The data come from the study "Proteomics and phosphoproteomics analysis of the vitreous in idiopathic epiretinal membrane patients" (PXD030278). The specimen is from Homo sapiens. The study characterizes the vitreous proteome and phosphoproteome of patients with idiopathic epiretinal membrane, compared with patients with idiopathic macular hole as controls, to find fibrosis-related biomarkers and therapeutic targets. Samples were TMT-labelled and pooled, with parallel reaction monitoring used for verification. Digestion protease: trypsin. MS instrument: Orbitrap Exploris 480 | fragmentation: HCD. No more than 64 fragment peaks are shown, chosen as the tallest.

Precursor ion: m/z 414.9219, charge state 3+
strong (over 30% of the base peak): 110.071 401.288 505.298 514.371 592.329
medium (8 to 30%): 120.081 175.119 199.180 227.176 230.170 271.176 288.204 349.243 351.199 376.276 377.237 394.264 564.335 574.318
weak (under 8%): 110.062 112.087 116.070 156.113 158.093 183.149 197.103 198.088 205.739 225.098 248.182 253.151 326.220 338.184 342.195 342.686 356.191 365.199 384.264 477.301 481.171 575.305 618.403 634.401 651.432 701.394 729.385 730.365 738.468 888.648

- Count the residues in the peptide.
  It has 8 residues.

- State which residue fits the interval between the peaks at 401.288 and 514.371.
  gap=113.083; residue=leucine or isoleucine (L/I); residue mass=113.084

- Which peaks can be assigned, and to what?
  imm H at 110.07; imm R-NH3 at 112.09; imm F at 120.08; y_1-NH3 at 158.09; y_1 at 175.12; int. SH-CO at 197.10; int. II-CO at 199.18; int. SH at 225.10; int. II at 227.18; intact tag at 230.17; y_2-NH3 at 271.18; y_2 at 288.20; y_5^2+ at 326.22; int. SHI at 338.18; a_1 at 349.24; b_4-H2O^2+ at 356.19; b_4^2+ at 365.20; b_1 at 377.24; y_3-NH3 at 384.26; y_3 at 401.29; a_2 at 477.30; b_2 at 505.30; y_4 at 514.37; a_3 at 564.34; b_3-H2O at 574.32; b_3-NH3 at 575.31; b_3 at 592.33; y_5-NH3 at 634.40; y_5 at 651.43; a_4 at 701.39; b_4 at 729.39; y_6 at 738.47

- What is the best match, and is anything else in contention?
  [+229.1629]-FQSHIIIR
ID confidence: 0.99

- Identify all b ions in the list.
  b1, b2, b3 and b4.